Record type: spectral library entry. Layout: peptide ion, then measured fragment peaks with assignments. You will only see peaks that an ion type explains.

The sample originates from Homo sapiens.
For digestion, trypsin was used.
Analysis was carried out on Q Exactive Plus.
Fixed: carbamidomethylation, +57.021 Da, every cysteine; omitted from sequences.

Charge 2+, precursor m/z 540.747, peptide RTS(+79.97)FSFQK
-----
120.081 39 [imm. F]
129.102 49 [y1-H2O+]
130.086 20 [y1-NH3+]
147.112 22 [y1+]
258.144 22 [y2-NH3+]
275.171 4 [y2+]
327.176 7 [b3-H3PO4+]
422.240 3 [y3+]
474.241 19 [b4-H3PO4+]
491.758 100 [parent-H3PO4++]
561.276 22 [b5-H3PO4+]
641.242 28 [b5-H2O+]
708.349 28 [b6-H3PO4+]
788.310 15 [b6-H2O+]
836.398 23 [b7-H3PO4+]
-----
How sure: strong